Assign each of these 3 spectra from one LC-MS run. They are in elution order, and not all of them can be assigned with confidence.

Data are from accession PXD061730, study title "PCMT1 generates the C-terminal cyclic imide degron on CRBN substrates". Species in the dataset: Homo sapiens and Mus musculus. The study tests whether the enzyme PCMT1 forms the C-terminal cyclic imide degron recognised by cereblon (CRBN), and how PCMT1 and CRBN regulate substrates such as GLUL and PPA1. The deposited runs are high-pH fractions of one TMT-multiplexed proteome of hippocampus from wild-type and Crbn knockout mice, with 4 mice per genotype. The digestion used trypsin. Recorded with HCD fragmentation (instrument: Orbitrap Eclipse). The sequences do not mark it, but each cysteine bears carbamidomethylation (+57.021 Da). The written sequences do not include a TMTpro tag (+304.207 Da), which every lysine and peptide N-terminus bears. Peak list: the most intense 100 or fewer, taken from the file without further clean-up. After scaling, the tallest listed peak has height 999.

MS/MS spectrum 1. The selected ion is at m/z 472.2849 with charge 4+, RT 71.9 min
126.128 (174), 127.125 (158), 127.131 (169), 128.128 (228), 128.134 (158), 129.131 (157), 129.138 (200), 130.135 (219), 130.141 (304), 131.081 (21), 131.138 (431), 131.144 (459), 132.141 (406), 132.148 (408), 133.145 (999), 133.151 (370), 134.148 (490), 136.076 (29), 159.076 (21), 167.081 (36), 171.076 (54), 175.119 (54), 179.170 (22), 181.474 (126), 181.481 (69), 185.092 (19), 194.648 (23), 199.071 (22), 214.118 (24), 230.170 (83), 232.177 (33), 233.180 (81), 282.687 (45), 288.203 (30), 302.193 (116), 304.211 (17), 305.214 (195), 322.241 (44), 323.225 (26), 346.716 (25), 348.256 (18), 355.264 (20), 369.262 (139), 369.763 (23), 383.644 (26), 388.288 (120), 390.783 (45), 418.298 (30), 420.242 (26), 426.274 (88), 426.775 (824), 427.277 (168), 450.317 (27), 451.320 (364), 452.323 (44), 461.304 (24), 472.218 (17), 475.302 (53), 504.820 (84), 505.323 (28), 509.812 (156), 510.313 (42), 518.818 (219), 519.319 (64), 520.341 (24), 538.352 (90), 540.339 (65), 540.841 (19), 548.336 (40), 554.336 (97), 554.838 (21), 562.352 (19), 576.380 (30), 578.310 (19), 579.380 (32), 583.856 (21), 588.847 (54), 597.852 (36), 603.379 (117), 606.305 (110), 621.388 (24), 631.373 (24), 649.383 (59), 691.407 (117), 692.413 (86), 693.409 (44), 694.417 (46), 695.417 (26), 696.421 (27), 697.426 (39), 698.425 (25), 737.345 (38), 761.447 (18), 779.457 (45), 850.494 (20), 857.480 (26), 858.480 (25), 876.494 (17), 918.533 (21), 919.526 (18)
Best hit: KDPSASAT(-h2o)SK, 0.85; alternatively another sequence or form, 0.15
Intensity explained: 79%
Matched peaks: y1 = 451.320; y2 = 538.352; y3 = 621.388; y4^2 = 346.716; y5 = 779.457; y6 = 850.494; b1^2 = 369.262; b2^2 = 426.775; b3^2 = 475.302; b4^2 = 518.818; b5^2 = 554.336; b6^2 = 597.852; y2-H2O = 520.341; y3-H2O = 603.379; y3-H2O^2 = 302.193; y5-H2O = 761.447; b4-H2O^2 = 509.812; b6-H2O^2 = 588.847; int. SA-CO = 131.081; int. SA = 159.076; int. PS-H2O = 167.081; int. T(-h2o)S = 171.076; int. PS = 185.092; whole tag = 305.214; reporter = 126.128; reporter = 127.125; reporter = 127.131; reporter = 128.128; reporter = 128.134; reporter = 129.131; reporter = 129.138; reporter = 130.135; reporter = 130.141; reporter = 131.138; reporter = 131.144; reporter = 132.141; reporter = 132.148; reporter = 133.145; reporter = 133.151; reporter = 134.148; b1^2 13C = 369.763; b2^2 13C = 427.277; y1 13C = 452.323; b4-H2O^2 13C = 510.313; b4^2 13C = 519.319; b5^2 13C = 554.838

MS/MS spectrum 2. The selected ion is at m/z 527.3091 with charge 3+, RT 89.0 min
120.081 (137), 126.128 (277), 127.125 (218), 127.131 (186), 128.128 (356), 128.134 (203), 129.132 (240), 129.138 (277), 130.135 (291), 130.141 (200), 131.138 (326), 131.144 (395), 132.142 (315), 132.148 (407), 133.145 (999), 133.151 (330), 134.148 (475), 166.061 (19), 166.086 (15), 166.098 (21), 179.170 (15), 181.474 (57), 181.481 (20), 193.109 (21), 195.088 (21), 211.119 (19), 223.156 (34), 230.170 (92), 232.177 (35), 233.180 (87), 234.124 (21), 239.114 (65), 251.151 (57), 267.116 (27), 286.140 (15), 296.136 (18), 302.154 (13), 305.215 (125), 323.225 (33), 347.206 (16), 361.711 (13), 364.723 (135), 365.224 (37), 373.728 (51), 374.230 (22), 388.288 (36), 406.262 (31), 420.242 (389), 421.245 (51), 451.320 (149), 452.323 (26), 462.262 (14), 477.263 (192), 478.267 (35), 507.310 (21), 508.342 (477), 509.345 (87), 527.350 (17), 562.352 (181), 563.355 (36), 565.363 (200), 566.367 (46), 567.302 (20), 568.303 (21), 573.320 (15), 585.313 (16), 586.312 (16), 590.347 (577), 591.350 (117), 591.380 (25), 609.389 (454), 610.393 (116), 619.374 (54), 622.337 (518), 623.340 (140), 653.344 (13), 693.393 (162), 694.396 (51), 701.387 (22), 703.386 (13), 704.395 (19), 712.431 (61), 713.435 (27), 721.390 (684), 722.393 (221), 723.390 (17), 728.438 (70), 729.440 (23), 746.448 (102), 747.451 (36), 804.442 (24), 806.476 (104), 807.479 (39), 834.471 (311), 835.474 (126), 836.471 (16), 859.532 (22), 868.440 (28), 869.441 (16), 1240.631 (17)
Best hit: N(deam)GLMLHTGK, 0.99
Intensity explained: 84%
Matched peaks: y1 = 451.320; y2 = 508.342; y3 = 609.389; y4 = 746.448; y4^2 = 373.728; y5 = 859.532; b1 = 420.242; b2 = 477.263; b3 = 590.347; b4 = 721.390; b5 = 834.471; y3-H2O = 591.380; y4-H2O = 728.438; y4-H2O^2 = 364.723; b3-NH3 = 573.320; a3 = 562.352; a4 = 693.393; a5 = 806.476; int. HT-CO = 211.119; int. LH-CO = 223.156; int. HT = 239.114; int. LH = 251.151; int. HTG = 296.136; int. GLM = 302.154; whole tag = 305.215; reporter = 126.128; reporter = 127.125; reporter = 127.131; reporter = 128.128; reporter = 128.134; reporter = 129.132; reporter = 129.138; reporter = 130.135; reporter = 130.141; reporter = 131.138; reporter = 131.144; reporter = 132.142; reporter = 132.148; reporter = 133.145; reporter = 133.151; reporter = 134.148; y4-H2O^2 13C = 365.224; y4^2 13C = 374.230; b1 13C = 421.245; y1 13C = 452.323; b2 13C = 478.267; y2 13C = 509.345; a3 13C = 563.355; b3 13C = 591.350; y3 13C = 610.393; a4 13C = 694.396; b4 13C = 722.393; b4 13C2 = 723.390; y4-H2O 13C = 729.440; y4 13C = 747.451; a5 13C = 807.479; b5 13C = 835.474; b5 13C2 = 836.471

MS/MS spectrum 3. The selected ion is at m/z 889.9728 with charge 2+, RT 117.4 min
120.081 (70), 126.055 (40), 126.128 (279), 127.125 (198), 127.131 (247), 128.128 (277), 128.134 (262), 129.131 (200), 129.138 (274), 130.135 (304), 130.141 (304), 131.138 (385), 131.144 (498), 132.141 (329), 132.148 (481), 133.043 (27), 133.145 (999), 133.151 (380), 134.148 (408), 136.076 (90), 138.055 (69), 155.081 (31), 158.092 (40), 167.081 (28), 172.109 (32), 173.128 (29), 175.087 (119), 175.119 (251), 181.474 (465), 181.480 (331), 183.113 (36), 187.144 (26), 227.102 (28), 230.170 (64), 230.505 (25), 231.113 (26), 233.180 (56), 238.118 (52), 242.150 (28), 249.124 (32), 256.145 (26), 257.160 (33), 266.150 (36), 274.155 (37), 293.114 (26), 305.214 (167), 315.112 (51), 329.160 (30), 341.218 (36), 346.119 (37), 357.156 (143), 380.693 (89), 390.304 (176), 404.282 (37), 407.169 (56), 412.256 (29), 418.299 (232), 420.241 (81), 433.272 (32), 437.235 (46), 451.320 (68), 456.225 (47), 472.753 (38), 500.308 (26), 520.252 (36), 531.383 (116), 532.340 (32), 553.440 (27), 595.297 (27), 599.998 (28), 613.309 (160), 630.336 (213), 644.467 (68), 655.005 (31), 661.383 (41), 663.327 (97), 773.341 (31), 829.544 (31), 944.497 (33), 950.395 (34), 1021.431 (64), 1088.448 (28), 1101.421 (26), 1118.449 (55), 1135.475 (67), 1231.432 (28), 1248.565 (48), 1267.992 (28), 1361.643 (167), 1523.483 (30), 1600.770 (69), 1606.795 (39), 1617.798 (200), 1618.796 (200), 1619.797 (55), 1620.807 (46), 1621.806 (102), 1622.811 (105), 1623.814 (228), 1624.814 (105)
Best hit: ILLNACCP(ox)GWVR, 0.55; alternatively ILLNACCPGW(ox)VR, 0.20; alternatively another sequence or form, 0.25
Matched peaks for the first candidate: y1 = 175.119; y5 = 630.336; y7 = 950.395; y8 = 1021.431; y9 = 1135.475; y10 = 1248.565; y11 = 1361.643; b1 = 418.299; b2 = 531.383; b3 = 644.467; b5 = 829.544; y1-NH3 = 158.092; y2-NH3 = 257.160; y5-NH3 = 613.309; y6-NH3 = 773.341; y9-NH3 = 1118.449; a1 = 390.304; int. LLN = 341.218; int. NAC = 346.119; int. P(ox)GW = 357.156; int. LLNA = 412.256; int. P(ox)GWV = 456.225; immonium C(cam) = 133.043; whole tag = 305.214; reporter = 126.128; reporter = 127.125; reporter = 127.131; reporter = 128.128; reporter = 128.134; reporter = 129.131; reporter = 129.138; reporter = 130.135; reporter = 130.141; reporter = 131.138; reporter = 131.144; reporter = 132.141; reporter = 132.148; reporter = 133.145; reporter = 133.151; reporter = 134.148